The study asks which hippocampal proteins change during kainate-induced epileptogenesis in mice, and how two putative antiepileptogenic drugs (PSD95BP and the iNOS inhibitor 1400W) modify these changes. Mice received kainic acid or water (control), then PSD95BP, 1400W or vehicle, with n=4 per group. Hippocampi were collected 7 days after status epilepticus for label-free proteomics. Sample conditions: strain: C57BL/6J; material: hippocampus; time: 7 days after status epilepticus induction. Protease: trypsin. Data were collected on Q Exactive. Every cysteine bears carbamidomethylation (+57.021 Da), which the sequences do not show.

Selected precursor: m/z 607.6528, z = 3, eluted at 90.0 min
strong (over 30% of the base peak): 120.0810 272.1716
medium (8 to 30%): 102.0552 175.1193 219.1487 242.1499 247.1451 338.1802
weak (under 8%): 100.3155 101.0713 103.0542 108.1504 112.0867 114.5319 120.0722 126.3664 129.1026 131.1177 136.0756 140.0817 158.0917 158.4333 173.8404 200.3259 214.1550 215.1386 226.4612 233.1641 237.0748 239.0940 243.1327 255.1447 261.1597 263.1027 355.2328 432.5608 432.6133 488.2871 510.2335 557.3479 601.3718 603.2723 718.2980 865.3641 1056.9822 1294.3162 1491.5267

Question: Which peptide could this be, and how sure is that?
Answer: FVLQLLELFDSEDPR
P(correct): 0.99

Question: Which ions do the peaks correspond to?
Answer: 175.1193 (y(1)); 272.1716 (y(2)); 603.2723 (y(5)); 718.2980 (y(6)); 865.3641 (y(7)); 247.1451 (b(2)); 488.2871 (b(4)); 601.3718 (b(5)); 158.0917 (y(1)-NH3); 255.1447 (y(2)-NH3); 219.1487 (a(2)); 214.1550 (internal LQ-CO); 215.1386 (internal LE-CO); 233.1641 (internal LF-CO); 242.1499 (internal LQ); 243.1327 (internal LE); 261.1597 (internal LF); 263.1027 (internal FD); 355.2328 (internal LQL); 101.0713 (Imm-Q); 102.0552 (Imm-E); 112.0867 (Imm-R-NH3); 120.0810 (Imm-F)

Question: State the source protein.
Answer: Serine/threonine-protein phosphatase 2A 56 kDa regulatory subunit epsilon isoform (Ppp2r5e, Q61151), residues 180 to 194; number of other genes with the same peptide: 1.

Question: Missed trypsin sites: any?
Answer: The peptide contains none.

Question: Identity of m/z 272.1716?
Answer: The identity of the m/z 272.1716 peak is y(2): the last 2 residues (PR), charge 1+.

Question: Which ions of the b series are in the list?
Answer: b2, b4 and b5.